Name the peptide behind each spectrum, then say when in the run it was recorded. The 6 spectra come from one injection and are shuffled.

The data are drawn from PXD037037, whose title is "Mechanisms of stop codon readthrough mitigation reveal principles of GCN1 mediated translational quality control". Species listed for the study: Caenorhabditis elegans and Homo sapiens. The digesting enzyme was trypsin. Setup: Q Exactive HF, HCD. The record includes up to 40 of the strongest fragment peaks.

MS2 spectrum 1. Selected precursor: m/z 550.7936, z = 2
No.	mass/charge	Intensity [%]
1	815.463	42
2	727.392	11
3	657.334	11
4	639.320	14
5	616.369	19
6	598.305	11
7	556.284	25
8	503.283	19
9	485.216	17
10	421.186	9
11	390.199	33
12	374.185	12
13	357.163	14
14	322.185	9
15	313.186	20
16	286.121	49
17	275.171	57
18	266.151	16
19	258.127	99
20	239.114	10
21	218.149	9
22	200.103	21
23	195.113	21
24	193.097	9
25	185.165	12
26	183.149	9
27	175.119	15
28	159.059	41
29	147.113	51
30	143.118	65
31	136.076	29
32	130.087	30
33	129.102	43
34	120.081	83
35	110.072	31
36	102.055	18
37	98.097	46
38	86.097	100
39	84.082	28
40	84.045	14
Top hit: [Delta:H(2)C(2)]-VC[Carbamidomethyl]AQLIDGAK, 90%
Marked peaks:
| m/z | ion |
|---|---|
| 147.11 | y1 +K |
| 218.15 | y2 +A |
| 275.17 | y3 +G |
| 390.20 | y4 +D |
| 503.28 | y5 +I |
| 616.37 | y6 +L |
| 815.46 | y8 +AQ |
| 286.12 | b2 +[Delta:H(2)C(2)]-VC[Carbamidomethyl] |
| 357.16 | b3 +A |
| 485.22 | b4 +Q |
| 598.31 | b5 +L |
| 129.10 | y1-H2O |
| 130.09 | y1-NH3 |
| 727.39 | y7-NH3 |
| 98.10 | a1 |
| 258.13 | a2 |
| 200.10 | internal-AQ |
| 313.19 | internal-AQL |
| 84.05 | Imm-Q-NH3 |
| 84.08 | Imm-K-NH3 |
| 86.10 | Imm-L/I |
Eluted at 101.5 min

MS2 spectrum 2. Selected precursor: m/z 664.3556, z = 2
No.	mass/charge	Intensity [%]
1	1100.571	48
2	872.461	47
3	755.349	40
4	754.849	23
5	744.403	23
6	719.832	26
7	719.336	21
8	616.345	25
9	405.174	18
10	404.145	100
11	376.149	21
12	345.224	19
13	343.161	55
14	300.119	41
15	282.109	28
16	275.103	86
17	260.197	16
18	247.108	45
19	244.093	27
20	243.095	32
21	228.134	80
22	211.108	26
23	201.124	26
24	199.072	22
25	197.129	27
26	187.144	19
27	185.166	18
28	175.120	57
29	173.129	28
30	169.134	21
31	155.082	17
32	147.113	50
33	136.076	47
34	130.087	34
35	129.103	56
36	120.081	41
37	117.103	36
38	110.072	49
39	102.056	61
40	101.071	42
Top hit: VQDIQQAAEGLR, 99%
Marked peaks:
| m/z | ion |
|---|---|
| 175.12 | y1 +R |
| 345.22 | y3 +GL |
| 616.35 | y6 +AAE |
| 744.40 | y7 +Q |
| 872.46 | y8 +Q |
| 1100.57 | y10 +DI |
| 228.13 | b2 +VQ |
| 343.16 | b3 +D |
| 211.11 | b2-NH3 |
| 101.07 | Imm-Q |
| 102.06 | Imm-E |
Eluted at 77.3 min

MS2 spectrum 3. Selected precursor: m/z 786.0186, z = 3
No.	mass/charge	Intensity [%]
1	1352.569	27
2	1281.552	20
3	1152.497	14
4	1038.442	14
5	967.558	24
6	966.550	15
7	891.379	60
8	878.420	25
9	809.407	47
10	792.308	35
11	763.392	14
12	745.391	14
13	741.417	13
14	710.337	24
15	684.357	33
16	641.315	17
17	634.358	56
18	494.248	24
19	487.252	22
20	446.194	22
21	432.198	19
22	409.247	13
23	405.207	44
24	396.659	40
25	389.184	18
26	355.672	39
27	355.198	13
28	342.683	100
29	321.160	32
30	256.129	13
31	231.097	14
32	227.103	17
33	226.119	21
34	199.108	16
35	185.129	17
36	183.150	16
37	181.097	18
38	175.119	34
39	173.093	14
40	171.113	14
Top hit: REAHFC[Trioxidation]VLAENC[Carbamidomethyl]DEPQYVK, 90%
Marked peaks:
| m/z | ion |
|---|---|
| 409.25 | y3 +YVK |
| 634.36 | y5 +PQ |
| 763.39 | y6 +E |
| 878.42 | y7 +D |
| 1038.44 | y8 +C[Carbamidomethyl] |
| 1152.50 | y9 +N |
| 1281.55 | y10 +E |
| 1352.57 | y11 +A |
| 494.25 | b4 |
| 641.32 | b5 +F |
| 321.16 | b5++ |
| 792.31 | b6 +C[Trioxidation] |
| 396.66 | b6++ |
| 891.38 | b7 +V |
| 446.19 | b7++ |
| 745.39 | y6-H2O |
| 185.13 | internal-LA |
| 199.11 | internal-EP-CO |
| 226.12 | internal-PQ |
| 227.10 | internal-EP |
| 389.18 | internal-PQY |
Eluted at 94.9 min

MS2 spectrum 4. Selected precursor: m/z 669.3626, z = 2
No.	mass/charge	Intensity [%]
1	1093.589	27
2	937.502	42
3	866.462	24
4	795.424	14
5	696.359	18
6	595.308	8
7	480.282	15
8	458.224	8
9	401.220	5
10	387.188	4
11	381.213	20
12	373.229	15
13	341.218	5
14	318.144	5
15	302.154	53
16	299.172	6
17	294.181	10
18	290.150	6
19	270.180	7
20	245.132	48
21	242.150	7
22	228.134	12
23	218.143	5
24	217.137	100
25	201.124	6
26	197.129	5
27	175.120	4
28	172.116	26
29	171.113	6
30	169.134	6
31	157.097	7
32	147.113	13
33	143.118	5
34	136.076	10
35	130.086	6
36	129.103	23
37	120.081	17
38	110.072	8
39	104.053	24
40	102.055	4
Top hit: MLGVAAVTDVSFK, 99%
Marked peaks:
| m/z | ion |
|---|---|
| 147.11 | y1 +K |
| 294.18 | y2 +F |
| 381.21 | y3 +S |
| 480.28 | y4 +V |
| 595.31 | y5 +D |
| 696.36 | y6 +T |
| 795.42 | y7 +V |
| 866.46 | y8 +A |
| 937.50 | y9 +A |
| 1093.59 | y11 +GV |
| 245.13 | b2 +ML |
| 302.15 | b3 +G |
| 401.22 | b4 +V |
| 129.10 | y1-H2O |
| 130.09 | y1-NH3 |
| 217.14 | a2 |
| 373.23 | a4 |
| 143.12 | internal-LG-CO |
| 157.10 | internal-GV |
| 171.11 | internal-LG |
| 201.12 | internal-VT |
| 228.13 | internal-GVA |
| 242.15 | internal-VAA |
| 270.18 | internal-LGV |
| 299.17 | internal-GVAA |
| 341.22 | internal-LGVA |
| 387.19 | internal-AVTD |
| 104.05 | Imm-M |
| 120.08 | Imm-F |
Eluted at 133.9 min

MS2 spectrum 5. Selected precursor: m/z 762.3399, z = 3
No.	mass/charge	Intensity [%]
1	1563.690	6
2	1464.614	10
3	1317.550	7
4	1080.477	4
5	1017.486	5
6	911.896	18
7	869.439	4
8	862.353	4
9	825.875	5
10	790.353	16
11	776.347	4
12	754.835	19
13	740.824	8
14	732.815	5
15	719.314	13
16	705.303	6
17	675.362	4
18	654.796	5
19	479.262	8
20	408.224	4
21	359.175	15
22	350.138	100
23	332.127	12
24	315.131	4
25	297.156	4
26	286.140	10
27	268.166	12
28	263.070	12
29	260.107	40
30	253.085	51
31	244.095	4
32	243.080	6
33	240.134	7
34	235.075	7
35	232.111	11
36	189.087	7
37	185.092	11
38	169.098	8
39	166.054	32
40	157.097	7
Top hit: VC[Carbamidomethyl]VFGDQHHLDEAAAGDIPSM[Oxidation], 99%
Marked peaks:
| m/z | ion |
|---|---|
| 166.05 | y1 +M[Oxidation] |
| 253.09 | y2 +S |
| 350.14 | y3 +P |
| 260.11 | b2 +VC[Carbamidomethyl] |
| 359.18 | b3 +V |
| 1080.48 | b9 |
| 654.80 | b11++ +LD |
| 719.31 | b12++ +E |
| 754.84 | b13++ +A |
| 790.35 | b14++ +A |
| 825.88 | b15++ +A |
| 911.90 | b17++ +GD |
| 189.09 | y2-CH4SO |
| 235.08 | y2-H2O |
| 286.14 | y3-CH4SO |
| 332.13 | y3-H2O |
| 232.11 | a2 |
| 157.10 | internal-PS-CO |
| 185.09 | internal-PS |
| 244.10 | internal-DQ |
| 315.13 | internal-AAGD |
Eluted at 101.9 min

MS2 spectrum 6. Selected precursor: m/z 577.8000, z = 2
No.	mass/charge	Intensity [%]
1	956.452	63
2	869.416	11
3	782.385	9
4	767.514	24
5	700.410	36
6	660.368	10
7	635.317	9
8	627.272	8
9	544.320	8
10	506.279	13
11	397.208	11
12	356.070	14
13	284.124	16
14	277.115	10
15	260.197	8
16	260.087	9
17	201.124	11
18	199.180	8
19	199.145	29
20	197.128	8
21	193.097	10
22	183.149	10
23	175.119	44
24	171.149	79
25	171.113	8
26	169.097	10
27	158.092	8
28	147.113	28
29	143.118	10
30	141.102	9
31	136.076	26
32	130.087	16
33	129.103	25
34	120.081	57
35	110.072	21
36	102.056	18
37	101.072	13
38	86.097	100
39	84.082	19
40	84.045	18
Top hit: VVSSFESIMR, 99%
Marked peaks:
| m/z | ion |
|---|---|
| 175.12 | y1 +R |
| 506.28 | y4 +SIM |
| 635.32 | y5 +E |
| 782.39 | y6 +F |
| 869.42 | y7 +S |
| 956.45 | y8 +S |
| 199.15 | b2 +VV |
| 158.09 | y1-NH3 |
| 171.15 | a2 |
| 201.12 | internal-SI |
| 84.05 | Imm-E-H2O |
| 86.10 | Imm-L/I |
| 102.06 | Imm-E |
| 120.08 | Imm-F |
Eluted at 101.3 min